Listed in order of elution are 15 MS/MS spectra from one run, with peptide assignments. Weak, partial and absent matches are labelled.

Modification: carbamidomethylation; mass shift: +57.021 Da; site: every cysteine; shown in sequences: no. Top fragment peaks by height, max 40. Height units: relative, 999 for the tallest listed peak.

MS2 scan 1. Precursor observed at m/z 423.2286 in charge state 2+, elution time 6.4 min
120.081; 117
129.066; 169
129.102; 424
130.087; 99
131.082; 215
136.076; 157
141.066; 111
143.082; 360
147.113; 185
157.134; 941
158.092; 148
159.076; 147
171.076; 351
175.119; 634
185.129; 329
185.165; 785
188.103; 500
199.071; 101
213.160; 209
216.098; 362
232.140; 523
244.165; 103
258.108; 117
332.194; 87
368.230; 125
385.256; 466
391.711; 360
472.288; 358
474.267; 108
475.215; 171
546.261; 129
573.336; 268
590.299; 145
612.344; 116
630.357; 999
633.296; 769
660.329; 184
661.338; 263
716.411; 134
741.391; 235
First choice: NTGTSPLR - fairly confident
Precursor mass error: +2.8 ppm | Explained intensity: 34% | Residues whose order the peaks leave open: N1-T2, P6-L7
Annotation: 158.092 y1-NH3; 175.119 y1; 188.103 a2; 199.071 b2-NH3; 216.098 b2; 368.230 y3-NH3; 385.256 y3; 472.288 y4; 573.336 y5; 612.344 y6-H2O; 630.357 y6

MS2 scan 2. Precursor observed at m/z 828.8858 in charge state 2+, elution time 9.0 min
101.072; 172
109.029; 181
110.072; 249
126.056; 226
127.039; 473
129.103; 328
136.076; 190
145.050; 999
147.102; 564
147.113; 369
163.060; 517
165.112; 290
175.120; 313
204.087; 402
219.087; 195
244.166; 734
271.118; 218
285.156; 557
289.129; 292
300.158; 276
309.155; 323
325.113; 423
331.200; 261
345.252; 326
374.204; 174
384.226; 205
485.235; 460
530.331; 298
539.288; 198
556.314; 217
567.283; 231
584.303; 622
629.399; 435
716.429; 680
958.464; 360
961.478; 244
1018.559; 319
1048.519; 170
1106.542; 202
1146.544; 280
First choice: unknown

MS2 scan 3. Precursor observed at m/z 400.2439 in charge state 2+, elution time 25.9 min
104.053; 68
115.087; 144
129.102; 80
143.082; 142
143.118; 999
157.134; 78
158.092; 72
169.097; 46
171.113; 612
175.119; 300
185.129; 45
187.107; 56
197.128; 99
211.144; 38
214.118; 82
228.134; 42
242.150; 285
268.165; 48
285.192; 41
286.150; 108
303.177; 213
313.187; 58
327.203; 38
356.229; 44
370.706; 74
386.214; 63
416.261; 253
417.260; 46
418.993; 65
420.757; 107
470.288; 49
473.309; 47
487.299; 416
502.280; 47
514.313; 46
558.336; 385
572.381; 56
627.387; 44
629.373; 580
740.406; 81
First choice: GLAAAIGAR - confident
Precursor mass error: +2.6 ppm | Explained intensity: 80% | Residues whose order the peaks leave open: G1-L2, G7-A8
Annotation: 115.087 AA-CO internal; 143.082 AA internal; 143.118 a2; 157.134 LA-CO internal; 158.092 y1-NH3; 171.113 b2; 175.119 y1; 185.129 LA internal; 214.118 AAA internal; 242.150 b3; 285.192 a4; 286.150 y3-NH3; 303.177 y3; 313.187 b4; 327.203 LAAA internal; 416.261 y4; 487.299 y5; 558.336 y6; 629.373 y7

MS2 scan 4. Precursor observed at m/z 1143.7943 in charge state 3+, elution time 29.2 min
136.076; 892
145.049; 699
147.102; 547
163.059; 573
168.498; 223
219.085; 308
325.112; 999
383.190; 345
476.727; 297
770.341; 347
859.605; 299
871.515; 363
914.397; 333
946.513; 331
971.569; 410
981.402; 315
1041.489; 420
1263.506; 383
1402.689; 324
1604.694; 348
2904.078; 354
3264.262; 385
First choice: none found

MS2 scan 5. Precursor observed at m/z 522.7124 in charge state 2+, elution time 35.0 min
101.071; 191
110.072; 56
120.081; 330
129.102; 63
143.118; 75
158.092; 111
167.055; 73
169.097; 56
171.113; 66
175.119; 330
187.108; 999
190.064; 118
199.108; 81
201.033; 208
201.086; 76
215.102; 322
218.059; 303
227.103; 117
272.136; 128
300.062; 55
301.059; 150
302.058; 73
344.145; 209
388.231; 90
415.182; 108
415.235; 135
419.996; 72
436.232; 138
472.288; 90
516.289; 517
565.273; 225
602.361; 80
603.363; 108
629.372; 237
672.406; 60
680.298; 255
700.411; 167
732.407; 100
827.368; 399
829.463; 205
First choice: unidentified

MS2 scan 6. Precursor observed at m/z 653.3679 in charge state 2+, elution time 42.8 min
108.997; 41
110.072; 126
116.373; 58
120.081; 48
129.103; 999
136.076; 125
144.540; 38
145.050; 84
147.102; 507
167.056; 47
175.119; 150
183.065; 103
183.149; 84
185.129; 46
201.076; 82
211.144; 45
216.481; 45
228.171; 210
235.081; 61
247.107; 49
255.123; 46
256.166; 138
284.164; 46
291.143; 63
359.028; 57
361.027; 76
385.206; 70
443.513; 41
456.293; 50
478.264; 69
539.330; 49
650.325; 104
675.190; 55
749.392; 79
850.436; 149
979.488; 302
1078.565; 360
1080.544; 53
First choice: VKVETVSGSIMR - fairly confident
Precursor mass error: +6.9 ppm | Explained intensity: 29% | Residues whose order the peaks leave open: V1-K2, S7-M11
Annotation: 175.119 y1; 211.144 b2-NH3; 228.171 b2; 650.325 y6; 749.392 y7; 850.436 y8; 979.488 y9; 1078.565 y10

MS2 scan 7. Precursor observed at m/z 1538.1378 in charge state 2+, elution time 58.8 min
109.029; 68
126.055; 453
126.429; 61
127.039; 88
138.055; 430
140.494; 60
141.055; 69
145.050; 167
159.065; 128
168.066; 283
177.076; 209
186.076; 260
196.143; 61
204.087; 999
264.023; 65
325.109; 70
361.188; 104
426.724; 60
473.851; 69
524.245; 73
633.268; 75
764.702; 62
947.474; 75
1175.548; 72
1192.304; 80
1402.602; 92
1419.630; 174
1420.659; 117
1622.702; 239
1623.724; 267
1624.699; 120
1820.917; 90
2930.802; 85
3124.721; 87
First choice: none found

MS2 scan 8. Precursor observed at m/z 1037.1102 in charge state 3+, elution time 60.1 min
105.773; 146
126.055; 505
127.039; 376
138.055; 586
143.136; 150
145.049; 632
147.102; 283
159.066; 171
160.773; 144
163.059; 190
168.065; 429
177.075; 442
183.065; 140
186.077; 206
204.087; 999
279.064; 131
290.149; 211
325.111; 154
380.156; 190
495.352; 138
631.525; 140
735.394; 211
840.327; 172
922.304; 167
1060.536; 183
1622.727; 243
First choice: no peptide assigned

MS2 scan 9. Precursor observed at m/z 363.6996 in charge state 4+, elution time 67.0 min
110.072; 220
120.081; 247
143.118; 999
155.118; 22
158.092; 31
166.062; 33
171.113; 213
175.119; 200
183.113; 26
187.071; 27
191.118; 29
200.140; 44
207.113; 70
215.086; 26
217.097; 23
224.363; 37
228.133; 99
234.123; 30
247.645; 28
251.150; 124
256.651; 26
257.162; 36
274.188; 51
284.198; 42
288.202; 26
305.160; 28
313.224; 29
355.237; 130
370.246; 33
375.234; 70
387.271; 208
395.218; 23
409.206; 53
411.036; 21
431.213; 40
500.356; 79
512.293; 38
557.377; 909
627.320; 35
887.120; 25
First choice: LLHNLSFDHSLR - confident
Precursor mass error: +0.8 ppm | Explained intensity: 23% | Residues whose order the peaks leave open: H3-L5, S6-F7
Annotation: 110.072 immonium H; 120.081 immonium F; 158.092 y1-NH3; 175.119 y1; 247.645 y4-H2O 2+; 256.651 y4 2+; 288.202 y2; 305.160 y5-H2O 2+; 375.234 y3; 409.206 y10 3+; 431.213 y7 2+; 512.293 y4; 627.320 y5

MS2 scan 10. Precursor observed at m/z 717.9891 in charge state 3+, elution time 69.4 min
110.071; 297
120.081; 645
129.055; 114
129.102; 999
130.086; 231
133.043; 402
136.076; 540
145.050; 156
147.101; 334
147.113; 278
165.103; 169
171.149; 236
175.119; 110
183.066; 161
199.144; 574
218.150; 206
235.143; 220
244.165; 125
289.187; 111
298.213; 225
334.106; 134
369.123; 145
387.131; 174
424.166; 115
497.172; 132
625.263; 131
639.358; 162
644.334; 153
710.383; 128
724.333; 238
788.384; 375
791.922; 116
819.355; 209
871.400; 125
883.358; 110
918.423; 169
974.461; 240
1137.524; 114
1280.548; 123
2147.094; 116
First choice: no peptide assigned

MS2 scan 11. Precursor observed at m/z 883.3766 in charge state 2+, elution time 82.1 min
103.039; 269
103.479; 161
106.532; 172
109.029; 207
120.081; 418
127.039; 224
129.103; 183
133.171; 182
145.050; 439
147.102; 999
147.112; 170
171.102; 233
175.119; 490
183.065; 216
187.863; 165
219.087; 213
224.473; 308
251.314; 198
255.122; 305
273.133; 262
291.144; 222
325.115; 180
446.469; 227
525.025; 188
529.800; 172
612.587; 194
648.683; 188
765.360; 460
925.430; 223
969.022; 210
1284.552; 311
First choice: unknown

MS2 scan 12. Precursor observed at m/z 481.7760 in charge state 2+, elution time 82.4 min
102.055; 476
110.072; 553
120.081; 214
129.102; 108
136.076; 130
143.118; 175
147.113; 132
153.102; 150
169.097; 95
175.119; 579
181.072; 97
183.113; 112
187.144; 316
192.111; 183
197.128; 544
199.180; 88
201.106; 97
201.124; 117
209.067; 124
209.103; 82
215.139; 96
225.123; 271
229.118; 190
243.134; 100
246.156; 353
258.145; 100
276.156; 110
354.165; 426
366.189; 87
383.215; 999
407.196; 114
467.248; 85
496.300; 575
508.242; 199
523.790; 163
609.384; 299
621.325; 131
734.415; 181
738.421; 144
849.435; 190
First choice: unassigned

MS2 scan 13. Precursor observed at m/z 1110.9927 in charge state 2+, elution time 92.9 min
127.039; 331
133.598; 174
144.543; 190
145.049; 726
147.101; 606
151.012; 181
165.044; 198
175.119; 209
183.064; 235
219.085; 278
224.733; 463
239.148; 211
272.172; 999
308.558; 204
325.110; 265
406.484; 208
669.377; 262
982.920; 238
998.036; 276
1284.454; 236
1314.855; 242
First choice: none found

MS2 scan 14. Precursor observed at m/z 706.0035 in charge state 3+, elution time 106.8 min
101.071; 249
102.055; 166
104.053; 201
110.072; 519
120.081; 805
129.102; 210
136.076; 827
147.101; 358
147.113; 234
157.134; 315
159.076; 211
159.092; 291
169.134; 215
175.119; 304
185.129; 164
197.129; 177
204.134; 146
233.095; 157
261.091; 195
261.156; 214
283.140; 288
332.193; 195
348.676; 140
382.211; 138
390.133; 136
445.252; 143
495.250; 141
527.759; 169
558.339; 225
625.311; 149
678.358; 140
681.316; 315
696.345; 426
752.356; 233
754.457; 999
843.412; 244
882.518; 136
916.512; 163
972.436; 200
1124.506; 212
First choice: none found

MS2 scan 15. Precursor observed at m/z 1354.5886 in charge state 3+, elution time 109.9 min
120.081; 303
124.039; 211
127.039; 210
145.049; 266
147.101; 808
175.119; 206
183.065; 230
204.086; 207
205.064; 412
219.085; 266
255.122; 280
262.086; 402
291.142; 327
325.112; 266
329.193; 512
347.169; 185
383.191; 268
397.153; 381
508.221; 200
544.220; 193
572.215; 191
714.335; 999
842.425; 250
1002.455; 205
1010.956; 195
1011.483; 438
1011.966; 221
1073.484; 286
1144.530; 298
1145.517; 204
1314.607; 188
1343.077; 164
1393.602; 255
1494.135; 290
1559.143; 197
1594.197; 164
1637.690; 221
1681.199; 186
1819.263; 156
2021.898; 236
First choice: none found

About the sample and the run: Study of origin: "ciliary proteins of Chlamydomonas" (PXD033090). Sample: Chlamydomonas reinhardtii. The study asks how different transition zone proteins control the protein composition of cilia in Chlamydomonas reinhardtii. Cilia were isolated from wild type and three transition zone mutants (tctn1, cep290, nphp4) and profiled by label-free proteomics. Cilia isolated by pH shock deciliation and sucrose gradient; RIPA lysis, acetone precipitation, reduction/alkylation, trypsin digestion in SDC; nano-LC C18 (EASY-nLC1200) on Q Exactive HF-X, DDA top 20 HCD; label-free quantification. Sample details: strain: 21gr (CC-1690, mt+); genotype: wild type; material: cilia. Digested with trypsin. Precursor fragmentation: HCD.